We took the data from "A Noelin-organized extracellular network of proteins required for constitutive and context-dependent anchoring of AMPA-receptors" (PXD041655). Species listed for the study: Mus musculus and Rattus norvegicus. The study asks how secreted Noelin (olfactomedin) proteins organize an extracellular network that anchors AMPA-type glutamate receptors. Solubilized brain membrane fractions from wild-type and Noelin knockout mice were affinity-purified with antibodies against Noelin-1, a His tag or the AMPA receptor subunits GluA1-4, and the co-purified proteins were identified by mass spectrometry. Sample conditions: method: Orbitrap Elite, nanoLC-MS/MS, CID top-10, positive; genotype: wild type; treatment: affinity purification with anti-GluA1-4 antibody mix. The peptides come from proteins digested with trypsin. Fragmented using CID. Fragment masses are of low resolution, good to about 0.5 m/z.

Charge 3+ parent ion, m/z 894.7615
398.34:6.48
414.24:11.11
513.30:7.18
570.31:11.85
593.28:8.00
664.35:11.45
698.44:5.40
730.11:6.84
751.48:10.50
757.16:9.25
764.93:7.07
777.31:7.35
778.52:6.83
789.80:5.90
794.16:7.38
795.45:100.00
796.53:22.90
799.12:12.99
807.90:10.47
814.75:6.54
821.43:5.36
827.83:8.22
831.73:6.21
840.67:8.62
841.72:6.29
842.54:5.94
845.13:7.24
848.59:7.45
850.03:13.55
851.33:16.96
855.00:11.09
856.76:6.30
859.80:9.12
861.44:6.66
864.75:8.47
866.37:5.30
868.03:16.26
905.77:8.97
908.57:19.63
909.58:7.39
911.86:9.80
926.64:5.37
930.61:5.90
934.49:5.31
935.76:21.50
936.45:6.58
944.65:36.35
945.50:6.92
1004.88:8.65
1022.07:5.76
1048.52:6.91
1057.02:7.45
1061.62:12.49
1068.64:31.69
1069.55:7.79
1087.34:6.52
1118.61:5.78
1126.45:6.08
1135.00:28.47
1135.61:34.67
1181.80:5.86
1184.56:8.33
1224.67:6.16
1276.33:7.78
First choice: SPDFWNKDAYYNLC[+57.0215]LPQRPNAL [confident]
Modifications: carbamidomethylation on C14; Calculated monoisotopic mass: 2681.2697 Da; Matched intensity: 54%; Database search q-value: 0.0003; Protein: Ufm1-specific protease 2 (Ufsp2, Q99K23); Measured neutral mass: 2681.263 Da; Order taken from the database: S1-F4, W5-A9, Y11-N12, P19-A21
Marked peaks: 398.34 is y7++, 414.24 is y4, 570.31 is y5, 698.44 is y6, 730.11 is y12++, 751.48 is b12++, 757.16 is b18+++, 795.45 is y7, 796.53 is y7 iso1, 799.12 is b13-H2O++, 807.90 is b13++, 851.33 is b21+++, 908.57 is y8, 909.58 is y8 iso1, 944.65 is b15++, 1057.02 is b17++, 1061.62 is b9, 1068.64 is y9, 1069.55 is y9 iso1, 1118.61 is y18++, 1135.00 is b18++, 1181.80 is y10, 1224.67 is b10, 1276.33 is b21++